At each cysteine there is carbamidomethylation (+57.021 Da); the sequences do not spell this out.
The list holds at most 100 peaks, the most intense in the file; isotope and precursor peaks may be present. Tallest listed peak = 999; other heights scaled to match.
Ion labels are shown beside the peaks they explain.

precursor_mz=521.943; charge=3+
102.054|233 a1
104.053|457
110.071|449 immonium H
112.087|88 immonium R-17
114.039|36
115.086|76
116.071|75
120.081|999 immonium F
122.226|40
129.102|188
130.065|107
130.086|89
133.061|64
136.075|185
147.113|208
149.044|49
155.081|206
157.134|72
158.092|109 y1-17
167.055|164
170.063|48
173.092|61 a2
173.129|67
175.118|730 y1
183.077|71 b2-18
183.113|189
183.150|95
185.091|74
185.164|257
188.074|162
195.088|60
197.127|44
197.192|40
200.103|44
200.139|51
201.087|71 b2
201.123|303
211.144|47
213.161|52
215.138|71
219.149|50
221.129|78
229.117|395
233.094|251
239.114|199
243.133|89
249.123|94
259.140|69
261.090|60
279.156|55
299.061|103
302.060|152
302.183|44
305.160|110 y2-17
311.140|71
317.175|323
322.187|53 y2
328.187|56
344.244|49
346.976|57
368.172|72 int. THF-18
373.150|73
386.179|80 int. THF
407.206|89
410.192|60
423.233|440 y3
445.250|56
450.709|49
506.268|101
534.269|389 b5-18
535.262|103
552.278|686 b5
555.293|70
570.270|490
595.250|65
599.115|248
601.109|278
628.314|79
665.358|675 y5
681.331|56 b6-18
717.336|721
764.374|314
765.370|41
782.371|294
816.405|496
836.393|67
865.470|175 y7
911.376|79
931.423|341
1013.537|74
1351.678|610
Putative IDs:
  EAITHFTVLETFR | 0.99
Modifications: none
Calculated mass: 1562.8093 Da
Matched intensity: 34%
Cleavages seen: 7 of 12
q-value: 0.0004
Source protein: Pseudouridine synthase (HMPREF9195_00989, A0AA87TF69)
Probable co-eluting peptide: LDVFYMTR/2 at m/z 522.76, with b2 229.12, b3 328.19, y3 407.21, y4 570.27, y5 717.34, y6 816.41

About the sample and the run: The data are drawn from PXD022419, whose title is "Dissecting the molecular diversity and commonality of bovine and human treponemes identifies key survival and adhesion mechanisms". The protein sample was treated with trypsin for digestion. Run on Q Exactive.